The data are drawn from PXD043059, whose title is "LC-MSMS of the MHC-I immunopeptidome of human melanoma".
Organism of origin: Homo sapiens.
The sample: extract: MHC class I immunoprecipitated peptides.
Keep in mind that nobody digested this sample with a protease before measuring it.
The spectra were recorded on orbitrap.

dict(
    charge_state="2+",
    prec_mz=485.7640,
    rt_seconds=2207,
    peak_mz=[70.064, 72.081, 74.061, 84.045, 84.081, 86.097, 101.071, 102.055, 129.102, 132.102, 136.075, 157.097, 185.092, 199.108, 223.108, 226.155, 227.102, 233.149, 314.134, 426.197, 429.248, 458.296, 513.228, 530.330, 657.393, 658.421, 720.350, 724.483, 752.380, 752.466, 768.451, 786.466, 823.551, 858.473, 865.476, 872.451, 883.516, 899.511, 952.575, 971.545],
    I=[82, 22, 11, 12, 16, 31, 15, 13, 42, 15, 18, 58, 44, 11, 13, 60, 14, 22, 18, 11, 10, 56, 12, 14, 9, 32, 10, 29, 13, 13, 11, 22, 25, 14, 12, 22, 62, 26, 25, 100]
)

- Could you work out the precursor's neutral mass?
  From (m/z − 1.00728) × 2 we get 969.513 Da.

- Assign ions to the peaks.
  132.102 -> y1 +L | 233.149 -> y2 +T | 458.296 -> y4 +PK | 657.393 -> y6 +AQ | 185.092 -> b2 +SP | 314.134 -> b3 +E | 513.228 -> b5 +AQ | 865.476 -> y8-H2O | 157.097 -> a2 | 426.197 -> internal-PEAQ | 70.064 -> immonium P | 74.061 -> immonium T | 84.045 -> immonium E-H2O | 84.081 -> immonium K-NH3 | 86.097 -> immonium L/I | 101.071 -> immonium Q | 102.055 -> immonium E

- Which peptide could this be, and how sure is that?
  SPEAQPKTL - 99%

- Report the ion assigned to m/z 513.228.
  Peak at m/z 513.228, assigned b5: the first 5 residues (SPEAQ), charge 1+.